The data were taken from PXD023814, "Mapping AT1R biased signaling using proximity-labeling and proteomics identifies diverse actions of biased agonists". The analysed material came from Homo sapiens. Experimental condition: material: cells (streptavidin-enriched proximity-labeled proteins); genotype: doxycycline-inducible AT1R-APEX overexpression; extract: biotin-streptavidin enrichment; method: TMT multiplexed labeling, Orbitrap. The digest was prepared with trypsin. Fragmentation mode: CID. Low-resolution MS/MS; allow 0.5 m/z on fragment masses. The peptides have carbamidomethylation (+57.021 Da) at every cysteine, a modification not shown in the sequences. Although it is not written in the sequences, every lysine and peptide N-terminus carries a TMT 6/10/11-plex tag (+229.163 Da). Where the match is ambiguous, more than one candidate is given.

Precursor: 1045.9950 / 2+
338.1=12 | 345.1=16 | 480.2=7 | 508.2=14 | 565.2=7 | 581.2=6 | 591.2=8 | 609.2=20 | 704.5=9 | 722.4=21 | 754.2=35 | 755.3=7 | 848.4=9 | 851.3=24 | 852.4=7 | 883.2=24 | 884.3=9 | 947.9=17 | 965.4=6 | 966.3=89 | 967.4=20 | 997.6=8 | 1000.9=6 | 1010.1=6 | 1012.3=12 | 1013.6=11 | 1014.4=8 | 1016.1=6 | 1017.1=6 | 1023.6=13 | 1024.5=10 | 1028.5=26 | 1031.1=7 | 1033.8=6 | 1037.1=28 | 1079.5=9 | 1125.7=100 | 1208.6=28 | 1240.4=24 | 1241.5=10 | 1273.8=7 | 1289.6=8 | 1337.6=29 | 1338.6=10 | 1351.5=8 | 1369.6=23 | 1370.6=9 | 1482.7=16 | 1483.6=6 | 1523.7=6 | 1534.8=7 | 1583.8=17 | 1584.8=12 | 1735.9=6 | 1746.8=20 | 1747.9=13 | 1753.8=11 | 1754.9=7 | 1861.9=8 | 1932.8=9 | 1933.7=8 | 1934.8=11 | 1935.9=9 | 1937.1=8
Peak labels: {"338.1": "y2", "754.2": "y5", "883.2": "y6", "1012.3": "y7", "1125.7": "y8", "1240.4": "y9", "1369.6": "y10", "1482.7": "y11", "1583.8": "y12", "1746.8": "y13", "345.1": "b1", "508.2": "b2", "609.2": "b3", "722.4": "b4", "851.3": "b5", "966.3": "b6", "1079.5": "b7", "1208.6": "b8", "1337.6": "b9", "1523.7": "b10", "1753.8": "b12", "1351.5": "y10-H2O", "591.2": "b3-H2O", "704.5": "b4-H2O", "1735.9": "b12-H2O", "480.2": "a2", "581.2": "a3", "1037.1": "prec-H2O++", "755.3": "y5 13C", "852.4": "b5 13C", "884.3": "y6 13C", "967.4": "b6 13C", "1241.5": "y9 13C", "1338.6": "b9 13C", "1370.6": "y10 13C", "1483.6": "y11 13C", "1584.8": "y12 13C", "1747.9": "y13 13C", "1754.9": "b12 13C"}
Best match: DYTIEDLEEWTEYR
Assignment confidence: very strong, 99%
Modified residues: only the fixed ones; Formula: C91[13C]4H136N19[15N]O33; Theoretical neutral mass: 2089.9683 Da; Error: +3.4 ppm; Share of listed intensity explained: 77%; Cleavages seen: 11 of 13; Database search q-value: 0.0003; Protein match: Protein sidekick-2 (SDK2, Q58EX2); Neutral mass: 2089.975 Da; Residues whose order the peaks leave open: T11-E12, Y13-R14